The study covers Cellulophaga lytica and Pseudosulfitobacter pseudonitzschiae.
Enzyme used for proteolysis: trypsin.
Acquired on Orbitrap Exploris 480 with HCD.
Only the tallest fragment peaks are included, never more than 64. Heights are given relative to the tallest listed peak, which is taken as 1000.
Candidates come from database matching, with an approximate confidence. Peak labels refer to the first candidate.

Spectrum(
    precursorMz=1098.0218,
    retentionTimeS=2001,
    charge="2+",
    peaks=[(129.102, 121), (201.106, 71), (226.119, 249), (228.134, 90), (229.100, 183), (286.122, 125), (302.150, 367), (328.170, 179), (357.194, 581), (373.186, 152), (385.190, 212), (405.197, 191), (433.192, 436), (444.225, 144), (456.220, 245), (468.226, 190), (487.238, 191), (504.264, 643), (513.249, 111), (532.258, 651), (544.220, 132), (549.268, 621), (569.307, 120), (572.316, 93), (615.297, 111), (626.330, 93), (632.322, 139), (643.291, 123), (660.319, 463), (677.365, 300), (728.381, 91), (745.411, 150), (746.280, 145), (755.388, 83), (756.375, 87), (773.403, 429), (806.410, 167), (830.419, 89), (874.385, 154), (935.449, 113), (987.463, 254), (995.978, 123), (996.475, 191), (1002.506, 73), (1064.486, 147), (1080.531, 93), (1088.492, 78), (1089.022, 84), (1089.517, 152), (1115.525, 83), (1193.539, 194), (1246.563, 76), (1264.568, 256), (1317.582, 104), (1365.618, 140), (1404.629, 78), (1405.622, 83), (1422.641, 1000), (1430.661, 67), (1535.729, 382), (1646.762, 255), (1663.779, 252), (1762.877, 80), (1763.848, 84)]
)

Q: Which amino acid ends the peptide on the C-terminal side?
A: Serine, symbol S.

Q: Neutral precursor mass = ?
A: 2194.029 Da, the result of (m/z minus 1.00728) times 2.

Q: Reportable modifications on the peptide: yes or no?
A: Nope.

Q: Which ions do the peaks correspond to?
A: y5 at 549.268 | y6 at 677.365 | y7 at 806.410 | y8 at 935.449 | y9 at 1064.486 | y10 at 1193.539 | y11 at 1264.568 | y12 at 1365.618 | y13 at 1422.641 | y14 at 1535.729 | y15 at 1663.779 | y18(2+) at 995.978 | b3 at 302.150 | b4 at 433.192 | b5 at 532.258 | b6 at 660.319 | b7 at 773.403 | b8 at 830.419 | b10 at 1002.506 | b15 at 1646.762 | y11-H2O at 1246.563 | y13-H2O at 1404.629 | y13-NH3 at 1405.622 | y18-NH3(2+) at 987.463 | b6-NH3 at 643.291 | b7-H2O at 755.388 | b7-NH3 at 756.375 | a4 at 405.197 | a5 at 504.264 | a6 at 632.322 | a7 at 745.411 | precursor-H2O(2+) at 1089.022 | precursor-NH3(2+) at 1089.517 | PM-CO internal at 201.106 | PQ internal at 226.119 | VQ internal at 228.134 | PM internal at 229.100 | GPM internal at 286.122 | PMV internal at 328.170 | PQF internal at 373.186 | GPMV internal at 385.190 | PQFA internal at 444.225 | PMVQIG internal at 626.330 | y18(2+) M+1 at 996.475

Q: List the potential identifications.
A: FGPMVQIGTAEEEEKPQFAS
Match confidence: very strong

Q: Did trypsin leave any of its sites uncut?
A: No missed sites.

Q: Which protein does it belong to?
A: DNA topoisomerase 1 (topA, F0RCB6, Cellulophaga lytica), residues 606 to 625.

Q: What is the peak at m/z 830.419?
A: m/z 830.419 is b8: the first 8 residues (FGPMVQIG), charge 1+.